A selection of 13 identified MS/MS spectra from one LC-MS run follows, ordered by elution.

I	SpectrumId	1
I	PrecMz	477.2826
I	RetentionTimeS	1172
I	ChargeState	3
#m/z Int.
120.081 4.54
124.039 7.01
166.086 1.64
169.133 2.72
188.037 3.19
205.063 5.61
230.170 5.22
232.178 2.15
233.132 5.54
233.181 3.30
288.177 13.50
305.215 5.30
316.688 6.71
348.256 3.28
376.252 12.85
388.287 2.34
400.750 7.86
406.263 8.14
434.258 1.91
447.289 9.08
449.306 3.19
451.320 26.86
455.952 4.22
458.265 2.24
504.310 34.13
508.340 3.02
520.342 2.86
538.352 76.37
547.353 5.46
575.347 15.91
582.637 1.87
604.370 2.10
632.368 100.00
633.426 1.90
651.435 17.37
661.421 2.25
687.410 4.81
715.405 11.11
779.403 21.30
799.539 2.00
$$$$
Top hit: (tmtpro)-AAGAGM(ox)ISK(tmtpro)
Probability correct: 99%
Fragment matches: 205.063 internal GM(ox), 305.215 tag ion, 348.256 a1, 376.252 b1, 447.289 b2, 451.320 y1, 455.952 p-64(3+), 504.310 b3, 520.342 y2-18, 538.352 y2, 547.353 a4, 575.347 b4, 604.370 a5, 632.368 b5, 633.426 y3-18, 651.435 y3, 715.405 b6-64, 779.403 b6

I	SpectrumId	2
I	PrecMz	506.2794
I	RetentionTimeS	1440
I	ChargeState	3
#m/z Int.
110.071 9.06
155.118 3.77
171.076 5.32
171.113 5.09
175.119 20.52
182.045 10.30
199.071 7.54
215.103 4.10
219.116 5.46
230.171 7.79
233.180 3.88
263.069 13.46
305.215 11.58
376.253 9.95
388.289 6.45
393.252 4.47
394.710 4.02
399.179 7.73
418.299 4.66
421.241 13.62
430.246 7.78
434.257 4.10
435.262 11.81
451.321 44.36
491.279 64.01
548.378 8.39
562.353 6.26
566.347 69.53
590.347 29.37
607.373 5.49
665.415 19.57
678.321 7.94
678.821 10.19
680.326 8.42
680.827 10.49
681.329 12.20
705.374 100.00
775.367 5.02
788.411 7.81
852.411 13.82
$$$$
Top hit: (tmtpro)-ADVDM(ox)VDK(tmtpro)
Probability correct: 99%
Fragment matches: 215.103 internal DV, 263.069 internal DM(ox), 305.215 tag ion, 376.253 b1, 451.321 y1, 491.279 b2, 562.353 a3, 566.347 y2, 590.347 b3, 665.415 y3, 705.374 b4, 788.411 b5-64, 852.411 b5

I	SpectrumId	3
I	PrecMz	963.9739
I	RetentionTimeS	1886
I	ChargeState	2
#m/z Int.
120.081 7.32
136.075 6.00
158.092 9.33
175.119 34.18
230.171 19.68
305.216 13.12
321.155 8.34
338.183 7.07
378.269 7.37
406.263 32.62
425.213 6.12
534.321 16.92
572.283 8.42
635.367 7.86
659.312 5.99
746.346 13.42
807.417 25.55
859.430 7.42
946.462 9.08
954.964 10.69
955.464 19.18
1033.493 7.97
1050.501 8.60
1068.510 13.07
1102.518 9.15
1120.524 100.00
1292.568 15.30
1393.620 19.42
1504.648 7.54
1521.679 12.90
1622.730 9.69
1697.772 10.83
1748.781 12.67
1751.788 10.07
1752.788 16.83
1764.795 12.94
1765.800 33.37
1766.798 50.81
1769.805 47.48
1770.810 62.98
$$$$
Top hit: (tmtpro)-TQTGDSSSISSFSYR
Probability correct: 99%
Fragment matches: 120.081 F immonium, 136.075 Y immonium, 158.092 y1-17, 175.119 y1, 305.216 tag ion, 321.155 y2-17, 338.183 y2, 378.269 a1, 406.263 b1, 425.213 y3, 534.321 b2, 572.283 y4, 635.367 b3, 659.312 y5, 746.346 y6, 807.417 b5, 859.430 y7, 946.462 y8, 954.964 p-18(2+), 955.464 p-17(2+), 1033.493 y9, 1050.501 b8-18, 1068.510 b8, 1102.518 y10-18, 1120.524 y10, 1292.568 y12, 1393.620 y13, 1504.648 y14-17, 1521.679 y14

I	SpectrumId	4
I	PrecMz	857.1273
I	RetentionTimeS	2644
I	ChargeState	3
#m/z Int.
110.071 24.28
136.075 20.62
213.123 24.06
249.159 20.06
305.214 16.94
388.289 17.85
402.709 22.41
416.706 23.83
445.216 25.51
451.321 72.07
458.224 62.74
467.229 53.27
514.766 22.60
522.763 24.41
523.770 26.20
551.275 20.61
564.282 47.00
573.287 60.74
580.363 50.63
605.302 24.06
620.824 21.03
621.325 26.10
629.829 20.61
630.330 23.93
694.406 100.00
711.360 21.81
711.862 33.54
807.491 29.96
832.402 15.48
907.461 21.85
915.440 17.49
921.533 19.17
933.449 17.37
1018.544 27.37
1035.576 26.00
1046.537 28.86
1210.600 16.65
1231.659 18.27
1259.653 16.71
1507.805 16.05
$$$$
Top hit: (ac)-AVPETRPNHTIYINNLNEK(tmtpro)
Probability correct: 99%
Fragment matches: 110.071 H immonium, 136.075 Y immonium, 213.123 b2, 305.214 tag ion, 451.321 y1, 522.763 b9(2+), 564.282 b10-18(2+), 573.287 b10(2+), 580.363 y2, 620.824 b11-18(2+), 621.325 b11-18(2+) M+1, 629.829 b11(2+), 630.330 b11(2+) M+1, 694.406 y3, 711.360 b12(2+), 711.862 b12(2+) M+1, 807.491 y4, 907.461 b8, 921.533 y5, 1018.544 y6-17, 1035.576 y6

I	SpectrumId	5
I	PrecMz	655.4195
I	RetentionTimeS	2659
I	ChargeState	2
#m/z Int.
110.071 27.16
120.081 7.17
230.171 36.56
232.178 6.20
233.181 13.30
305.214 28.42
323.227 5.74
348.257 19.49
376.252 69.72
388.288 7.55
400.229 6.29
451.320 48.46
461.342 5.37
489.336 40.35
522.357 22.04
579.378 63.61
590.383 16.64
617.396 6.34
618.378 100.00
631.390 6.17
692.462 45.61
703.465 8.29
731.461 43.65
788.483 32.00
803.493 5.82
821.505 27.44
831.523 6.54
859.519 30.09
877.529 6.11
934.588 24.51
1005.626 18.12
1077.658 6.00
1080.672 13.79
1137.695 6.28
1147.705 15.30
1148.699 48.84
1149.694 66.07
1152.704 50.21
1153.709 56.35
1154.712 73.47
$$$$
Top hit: (tmtpro)-ALELGAK(tmtpro)
Probability correct: 85%
Could also be: (tmtpro)-ALEIGAK(tmtpro), probability 10%
Fragment matches (first sequence): 305.214 tag ion, 348.257 a1, 376.252 b1, 451.320 y1, 461.342 a2, 489.336 b2, 522.357 y2, 579.378 y3, 590.383 a3, 618.378 b3, 692.462 y4, 703.465 a4, 731.461 b4, 788.483 b5, 803.493 y5-18, 821.505 y5, 831.523 a6, 859.519 b6, 934.588 y6

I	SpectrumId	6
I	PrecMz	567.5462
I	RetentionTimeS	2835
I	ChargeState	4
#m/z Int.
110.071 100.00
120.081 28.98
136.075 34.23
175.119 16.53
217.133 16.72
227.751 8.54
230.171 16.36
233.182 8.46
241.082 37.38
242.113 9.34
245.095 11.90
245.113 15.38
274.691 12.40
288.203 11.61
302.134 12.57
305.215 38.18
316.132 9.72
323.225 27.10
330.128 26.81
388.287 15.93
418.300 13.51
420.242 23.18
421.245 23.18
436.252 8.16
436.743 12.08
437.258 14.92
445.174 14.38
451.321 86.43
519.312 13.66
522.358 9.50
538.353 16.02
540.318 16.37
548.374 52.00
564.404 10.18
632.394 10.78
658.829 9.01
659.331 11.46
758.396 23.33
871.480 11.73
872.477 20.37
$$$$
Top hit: (tmtpro)-GVC(cam)HIPM(ox)AEPFC(cam)PK(tmtpro)
Probability correct: 90%
Fragment matches: 110.071 H immonium, 120.081 F immonium, 274.691 y2(2+), 305.215 tag ion, 316.132 internal PM(ox)A, 445.174 internal PM(ox)AE, 451.321 y1, 548.374 y2, 758.396 b4, 871.480 b5

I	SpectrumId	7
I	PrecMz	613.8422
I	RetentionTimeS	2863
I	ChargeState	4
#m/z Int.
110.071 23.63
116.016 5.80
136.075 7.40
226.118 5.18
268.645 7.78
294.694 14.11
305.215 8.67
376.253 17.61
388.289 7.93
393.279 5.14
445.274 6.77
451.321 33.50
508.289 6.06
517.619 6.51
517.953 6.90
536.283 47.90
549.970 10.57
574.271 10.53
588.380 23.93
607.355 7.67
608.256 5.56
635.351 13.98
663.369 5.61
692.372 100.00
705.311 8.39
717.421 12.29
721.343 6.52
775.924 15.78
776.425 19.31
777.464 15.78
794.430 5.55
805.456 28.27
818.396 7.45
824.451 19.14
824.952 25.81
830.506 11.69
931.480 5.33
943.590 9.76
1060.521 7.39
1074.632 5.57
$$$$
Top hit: (tmtpro)-AC(cam)VGLPPQNHMLLEHK(tmtpro)
Probability correct: 99%
Fragment matches: 110.071 H immonium, 226.118 internal PQ, 294.694 y2(2+), 305.215 tag ion, 376.253 b1, 451.321 y1, 508.289 a2, 517.619 y10(3+), 517.953 y10(3+) M+1, 536.283 b2, 549.970 y11(3+), 574.271 internal PPQNH, 588.380 y2, 607.355 a3, 635.351 b3, 663.369 y8(2+), 692.372 b4, 705.311 internal PPQNHM, 717.421 y3, 721.343 internal PQNHML, 775.924 y10(2+), 776.425 y10(2+) M+1, 777.464 a5, 805.456 b5, 824.451 y11(2+), 824.952 y11(2+) M+1, 830.506 y4, 943.590 y5, 1074.632 y6

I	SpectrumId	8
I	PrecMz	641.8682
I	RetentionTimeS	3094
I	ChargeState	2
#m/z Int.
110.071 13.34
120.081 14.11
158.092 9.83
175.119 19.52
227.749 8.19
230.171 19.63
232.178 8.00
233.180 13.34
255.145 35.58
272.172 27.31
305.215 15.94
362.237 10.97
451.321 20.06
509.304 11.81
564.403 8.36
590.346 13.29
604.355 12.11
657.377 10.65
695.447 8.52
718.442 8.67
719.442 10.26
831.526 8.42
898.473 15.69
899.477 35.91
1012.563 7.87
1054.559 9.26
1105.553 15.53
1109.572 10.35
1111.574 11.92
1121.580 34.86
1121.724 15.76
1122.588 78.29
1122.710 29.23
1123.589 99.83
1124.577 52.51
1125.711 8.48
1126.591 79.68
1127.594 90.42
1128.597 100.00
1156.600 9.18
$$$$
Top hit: (tmtpro)-GFFQGGIPR
Probability correct: 90%
Fragment matches: 120.081 F immonium, 158.092 y1-17, 175.119 y1, 255.145 y2-17, 272.172 y2, 305.215 tag ion, 362.237 b1, 509.304 b2, 898.473 b6

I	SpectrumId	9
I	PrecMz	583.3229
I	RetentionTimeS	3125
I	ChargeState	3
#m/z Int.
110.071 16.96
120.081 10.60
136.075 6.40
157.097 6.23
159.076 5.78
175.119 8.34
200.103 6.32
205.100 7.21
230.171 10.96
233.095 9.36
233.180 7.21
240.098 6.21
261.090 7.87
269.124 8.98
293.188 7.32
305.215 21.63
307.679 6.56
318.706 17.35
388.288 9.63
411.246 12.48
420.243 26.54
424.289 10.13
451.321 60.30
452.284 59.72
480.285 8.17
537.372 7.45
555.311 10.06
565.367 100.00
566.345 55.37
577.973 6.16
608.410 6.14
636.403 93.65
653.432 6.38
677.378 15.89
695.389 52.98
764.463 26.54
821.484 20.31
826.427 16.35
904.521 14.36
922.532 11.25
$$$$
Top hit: (tmtpro)-FLAQGTMEDK(tmtpro)
Probability correct: 99%
Fragment matches: 120.081 F immonium, 159.076 internal GT, 200.103 internal AQ, 205.100 internal TM-28, 233.095 internal TM, 261.090 internal ME, 305.215 tag ion, 424.289 a1, 451.321 y1, 452.284 b1, 537.372 a2, 565.367 b2, 566.345 y2, 608.410 a3, 636.403 b3, 677.378 y3-18, 695.389 y3, 764.463 b4, 821.484 b5, 826.427 y4, 904.521 b6-18, 922.532 b6

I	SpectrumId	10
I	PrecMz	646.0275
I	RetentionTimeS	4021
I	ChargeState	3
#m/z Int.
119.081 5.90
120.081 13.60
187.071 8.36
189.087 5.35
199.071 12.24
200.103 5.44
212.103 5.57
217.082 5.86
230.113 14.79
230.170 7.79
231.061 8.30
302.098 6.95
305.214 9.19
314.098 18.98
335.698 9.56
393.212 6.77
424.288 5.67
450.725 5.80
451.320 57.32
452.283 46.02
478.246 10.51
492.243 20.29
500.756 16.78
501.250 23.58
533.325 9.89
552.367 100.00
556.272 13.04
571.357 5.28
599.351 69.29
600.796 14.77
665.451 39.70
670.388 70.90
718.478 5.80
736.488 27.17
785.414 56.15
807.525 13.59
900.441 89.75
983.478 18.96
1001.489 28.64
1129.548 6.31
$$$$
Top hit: (tmtpro)-FFADDTQAALTK(tmtpro)
Probability correct: 99%
Fragment matches: 120.081 F immonium, 187.071 internal AD, 189.087 internal DT-28, 199.071 internal DT-18, 200.103 internal QA, 212.103 internal TQ-18, 217.082 internal DT, 230.113 internal TQ, 231.061 internal DD, 302.098 internal ADD, 305.214 tag ion, 424.288 a1, 451.320 y1, 452.283 b1, 552.367 y2, 571.357 a2, 599.351 b2, 665.451 y3, 670.388 b3, 718.478 y4-18, 736.488 y4, 785.414 b4, 807.525 y5, 900.441 b5, 983.478 b6-18, 1001.489 b6, 1129.548 b7

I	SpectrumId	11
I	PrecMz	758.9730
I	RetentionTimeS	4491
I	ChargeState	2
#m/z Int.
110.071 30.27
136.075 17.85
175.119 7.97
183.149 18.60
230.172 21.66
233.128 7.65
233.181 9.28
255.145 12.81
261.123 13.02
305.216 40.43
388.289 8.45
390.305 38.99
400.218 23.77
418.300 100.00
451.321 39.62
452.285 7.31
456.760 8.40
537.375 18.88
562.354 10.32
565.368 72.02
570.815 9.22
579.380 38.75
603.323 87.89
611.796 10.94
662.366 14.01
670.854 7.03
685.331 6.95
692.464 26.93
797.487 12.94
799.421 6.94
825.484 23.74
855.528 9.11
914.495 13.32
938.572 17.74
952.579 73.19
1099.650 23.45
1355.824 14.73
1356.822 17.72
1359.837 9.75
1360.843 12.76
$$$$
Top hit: (tmtpro)-LFPYIQK(tmtpro)
Probability correct: 99%
Fragment matches: 136.075 Y immonium, 233.128 internal PY-28, 261.123 internal PY, 305.216 tag ion, 390.305 a1, 418.300 b1, 451.321 y1, 537.375 a2, 562.354 y2-17, 565.368 b2, 579.380 y2, 692.464 y3, 797.487 a4, 825.484 b4, 855.528 y4, 938.572 b5, 952.579 y5, 1099.650 y6

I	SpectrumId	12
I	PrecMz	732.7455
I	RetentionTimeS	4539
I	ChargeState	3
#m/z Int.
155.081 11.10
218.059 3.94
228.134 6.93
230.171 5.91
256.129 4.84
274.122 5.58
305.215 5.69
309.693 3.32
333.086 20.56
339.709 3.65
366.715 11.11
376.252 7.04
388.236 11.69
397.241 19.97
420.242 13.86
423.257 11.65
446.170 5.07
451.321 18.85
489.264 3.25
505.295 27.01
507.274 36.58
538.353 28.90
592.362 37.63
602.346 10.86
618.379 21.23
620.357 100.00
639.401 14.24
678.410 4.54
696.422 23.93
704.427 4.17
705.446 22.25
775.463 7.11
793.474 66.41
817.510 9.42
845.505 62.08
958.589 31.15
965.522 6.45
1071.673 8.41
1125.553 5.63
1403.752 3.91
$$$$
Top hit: (tmtpro)-AEINILLC(cam)GDPGTSK(tmtpro)
Probability correct: 99%
Fragment matches: 155.081 internal PG, 218.059 internal C(cam)G, 228.134 internal IN, 256.129 internal PGT, 274.122 internal LC(cam), 305.215 tag ion, 333.086 internal C(cam)GD, 339.709 y4-18(2+), 376.252 b1, 388.236 y5-18(2+), 397.241 y5(2+), 446.170 internal LC(cam)GD, 451.321 y1, 505.295 b2, 538.353 y2, 618.379 b3, 639.401 y3, 678.410 y4-18, 696.422 y4, 775.463 y5-18, 793.474 y5, 817.510 a5, 845.505 b5, 958.589 b6, 965.522 y7, 1071.673 b7, 1125.553 y8, 1403.752 b10

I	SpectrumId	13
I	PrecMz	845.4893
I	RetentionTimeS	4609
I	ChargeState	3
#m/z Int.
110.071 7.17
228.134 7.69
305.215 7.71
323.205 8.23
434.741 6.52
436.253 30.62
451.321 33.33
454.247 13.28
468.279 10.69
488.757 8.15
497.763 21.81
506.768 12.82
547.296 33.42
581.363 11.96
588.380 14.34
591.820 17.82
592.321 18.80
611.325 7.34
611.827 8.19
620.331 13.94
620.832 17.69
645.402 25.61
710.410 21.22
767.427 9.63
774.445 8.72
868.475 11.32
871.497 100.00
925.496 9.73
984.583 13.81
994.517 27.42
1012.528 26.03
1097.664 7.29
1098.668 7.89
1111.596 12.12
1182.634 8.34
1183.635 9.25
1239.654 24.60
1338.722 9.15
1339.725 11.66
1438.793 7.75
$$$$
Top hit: (tmtpro)-YLEGTGSVAGVVLLPEGHK(tmtpro)
Probability correct: 99%
Fragment matches: 110.071 H immonium, 228.134 internal VAG, 305.215 tag ion, 323.205 y3(2+), 436.253 y5(2+), 451.321 y1, 468.279 b1, 581.363 b2, 588.380 y2, 645.402 y3, 710.410 b3, 767.427 b4, 774.445 y4, 868.475 b5, 871.497 y5, 925.496 b6, 984.583 y6, 994.517 b7-18, 1012.528 b7, 1097.664 y7, 1098.668 y7 M+1, 1111.596 b8, 1182.634 b9, 1183.635 b9 M+1, 1239.654 b10, 1338.722 b11, 1339.725 b11 M+1

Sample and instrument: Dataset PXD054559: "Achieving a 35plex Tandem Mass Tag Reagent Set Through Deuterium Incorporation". The sample originates from Homo sapiens. Sample conditions: material: cells. Proteolysis was carried out with trypsin. Peptide fragmentation: HCD.